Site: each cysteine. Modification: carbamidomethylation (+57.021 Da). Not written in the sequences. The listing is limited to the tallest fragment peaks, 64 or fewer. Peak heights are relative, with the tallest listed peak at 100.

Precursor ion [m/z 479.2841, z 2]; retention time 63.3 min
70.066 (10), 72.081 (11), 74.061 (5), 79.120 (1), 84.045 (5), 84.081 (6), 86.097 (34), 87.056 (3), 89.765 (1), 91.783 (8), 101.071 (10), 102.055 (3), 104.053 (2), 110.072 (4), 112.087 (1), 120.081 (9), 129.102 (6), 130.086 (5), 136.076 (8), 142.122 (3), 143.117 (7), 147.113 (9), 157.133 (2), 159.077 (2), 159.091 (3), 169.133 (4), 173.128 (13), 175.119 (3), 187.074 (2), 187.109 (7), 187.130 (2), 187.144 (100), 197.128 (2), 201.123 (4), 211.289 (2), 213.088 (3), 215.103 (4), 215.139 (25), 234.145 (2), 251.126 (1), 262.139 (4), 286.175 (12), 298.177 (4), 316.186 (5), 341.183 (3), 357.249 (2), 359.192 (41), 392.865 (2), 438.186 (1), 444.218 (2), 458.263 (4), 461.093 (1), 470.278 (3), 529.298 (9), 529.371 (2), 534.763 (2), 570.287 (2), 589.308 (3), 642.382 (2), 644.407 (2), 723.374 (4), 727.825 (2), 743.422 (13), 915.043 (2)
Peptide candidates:
- TITIAVPDK [99%]
Elemental formula: C43H76N10O14 | Calculated mass: 956.5542 Da | Precursor mass error: -0.6 ppm | Matched intensity: 69% | Bond coverage: 7 of 8 | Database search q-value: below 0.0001 | From protein: Lysosome-associated membrane glycoprotein 2 (Lamp2, P17047) | Organism: Mus musculus | Neutral mass: 956.554 Da | Order taken from the database: T1-I2
Assigned peaks:
mz,ion
70.066,Imm-P
72.081,Imm-V
74.061,a1
84.081,Imm-K-NH3
86.097,Imm-L/I
129.102,y1-H2O
130.086,y1-NH3
147.113,y1
187.144,a2
197.128,b2-H2O
213.088,int. PD
215.139,b2
262.139,y2
286.175,int. TIA
298.177,b3-H2O
316.186,b3
341.183,y3-H2O
359.192,y3
458.263,y4
470.278,p-H2O++
529.298,y5
642.382,y6
743.422,y7

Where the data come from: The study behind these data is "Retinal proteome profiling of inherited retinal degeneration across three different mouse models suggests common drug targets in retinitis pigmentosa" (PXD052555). The sample is from Mus musculus. Frozen retinas ground in liquid nitrogen, lysed in SDC buffer, reduced with TCEP, alkylated with chloroacetamide, digested with Lys-C and trypsin, desalted on C18; label-free DDA LC-MS/MS on Q Exactive, MaxQuant/MaxLFQ quantification. Conditions of this sample: material: retina; genotype: Pde6b rd10 homozygous; health: retinitis pigmentosa model; time: postnatal day 38; setting: dark rearing to postnatal day 28, then cyclic light rearing for 9 days; sex: male. Proteins were proteolysed with trypsin. MS/MS on Q Exactive, fragmentation by HCD.